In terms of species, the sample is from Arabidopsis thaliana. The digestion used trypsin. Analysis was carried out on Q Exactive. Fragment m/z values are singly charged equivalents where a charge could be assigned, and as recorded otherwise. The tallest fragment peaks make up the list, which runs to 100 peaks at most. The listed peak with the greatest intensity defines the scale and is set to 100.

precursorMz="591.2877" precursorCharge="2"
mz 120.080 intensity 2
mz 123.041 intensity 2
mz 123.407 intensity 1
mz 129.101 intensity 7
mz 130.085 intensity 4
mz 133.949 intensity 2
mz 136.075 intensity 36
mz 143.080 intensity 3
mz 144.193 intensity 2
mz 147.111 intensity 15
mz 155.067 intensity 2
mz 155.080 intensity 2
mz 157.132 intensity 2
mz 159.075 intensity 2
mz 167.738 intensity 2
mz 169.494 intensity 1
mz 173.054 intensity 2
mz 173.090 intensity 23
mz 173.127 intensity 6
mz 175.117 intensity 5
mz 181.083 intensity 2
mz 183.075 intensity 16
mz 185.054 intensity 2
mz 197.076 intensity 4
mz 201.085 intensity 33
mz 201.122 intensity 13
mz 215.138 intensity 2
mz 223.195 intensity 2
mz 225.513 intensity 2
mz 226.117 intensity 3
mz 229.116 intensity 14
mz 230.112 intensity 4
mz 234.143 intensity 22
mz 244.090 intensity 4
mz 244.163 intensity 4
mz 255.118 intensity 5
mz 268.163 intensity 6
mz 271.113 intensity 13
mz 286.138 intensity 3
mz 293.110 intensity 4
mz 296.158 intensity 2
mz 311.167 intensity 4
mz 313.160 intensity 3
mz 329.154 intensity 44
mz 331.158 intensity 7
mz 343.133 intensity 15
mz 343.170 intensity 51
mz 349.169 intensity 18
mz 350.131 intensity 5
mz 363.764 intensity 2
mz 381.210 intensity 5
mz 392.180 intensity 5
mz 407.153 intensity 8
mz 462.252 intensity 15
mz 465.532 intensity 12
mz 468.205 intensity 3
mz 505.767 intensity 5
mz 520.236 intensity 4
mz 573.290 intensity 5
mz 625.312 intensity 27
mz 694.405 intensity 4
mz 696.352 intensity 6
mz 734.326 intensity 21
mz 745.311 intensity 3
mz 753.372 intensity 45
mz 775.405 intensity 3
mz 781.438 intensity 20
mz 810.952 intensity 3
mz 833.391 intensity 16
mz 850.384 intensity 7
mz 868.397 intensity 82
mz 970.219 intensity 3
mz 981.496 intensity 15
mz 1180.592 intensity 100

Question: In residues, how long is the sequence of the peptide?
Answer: It has 11 residues.

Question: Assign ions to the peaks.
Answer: 147.111 -> y1 +K, 234.143 -> y2 +S, 349.169 -> y3 +D, 462.252 -> y4 +I, 625.312 -> y5 +Y, 313.160 -> y5^2+, 696.352 -> y6 +A, 753.372 -> y7 +G, 868.397 -> y8 +D, 201.085 -> b2 +EA, 833.391 -> b8, 129.101 -> y1-H2O, 130.085 -> y1-NH3, 331.158 -> y3-H2O, 850.384 -> y8-H2O, 183.075 -> b2-H2O, 296.158 -> b3-H2O, 468.205 -> b5-H2O, 173.090 -> a2, 173.054 -> int. DG, 201.122 -> int. ID-CO, 229.116 -> int. ID, 244.090 -> int. DGA, 286.138 -> int. IDG, 392.180 -> int. YID, 407.153 -> int. DGAY, 136.075 -> imm Y

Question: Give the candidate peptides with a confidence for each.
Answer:
- EAIDGAYIDSK (high, 99%)